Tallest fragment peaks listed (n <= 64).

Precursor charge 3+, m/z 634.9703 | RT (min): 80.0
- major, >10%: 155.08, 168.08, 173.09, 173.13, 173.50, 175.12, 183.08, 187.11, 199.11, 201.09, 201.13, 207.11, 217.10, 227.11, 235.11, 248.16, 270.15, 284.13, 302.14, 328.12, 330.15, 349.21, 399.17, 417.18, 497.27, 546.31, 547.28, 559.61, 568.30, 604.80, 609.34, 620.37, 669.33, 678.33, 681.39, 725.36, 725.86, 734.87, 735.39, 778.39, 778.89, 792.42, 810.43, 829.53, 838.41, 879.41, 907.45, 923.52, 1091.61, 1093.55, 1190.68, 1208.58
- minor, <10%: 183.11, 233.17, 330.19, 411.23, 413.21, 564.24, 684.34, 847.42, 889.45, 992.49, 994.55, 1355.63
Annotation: 173.09 = a2, 173.13 = internal SL-CO, 183.08 = b2-H2O, 183.11 = internal SL-H2O, 201.09 = b2, 201.13 = internal SL, 207.11 = internal FS-CO, 217.10 = internal FS-H2O, 235.11 = internal FS, 248.16 = y2, 330.15 = b3-H2O, 349.21 = y3, 417.18 = b4-H2O, 547.28 = y10++, 564.24 = internal FDK[Carboxymethyl]D, 604.80 = y11++, 620.37 = y6, 669.33 = y12-H2O++, 678.33 = y12++, 725.86 = y13-H2O++, 734.87 = y13++, 735.39 = y7, 778.39 = y14++, 778.89 = y14++ isotope, 792.42 = y8, 907.45 = y9, 1093.55 = y10, 1208.58 = y11
Leading candidate: EAFSLFDK[Carboxymethyl]DGDGTITTK - favoured, 75%

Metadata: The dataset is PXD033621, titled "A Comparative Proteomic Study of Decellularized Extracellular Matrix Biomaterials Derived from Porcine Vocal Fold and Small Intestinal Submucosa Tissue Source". The sample comes from Sus scrofa. The sample: material: small intestinal submucosa; treatment: decellularized (commercial). The digestion used trypsin. The experiment used Orbitrap Fusion as its mass spectrometer.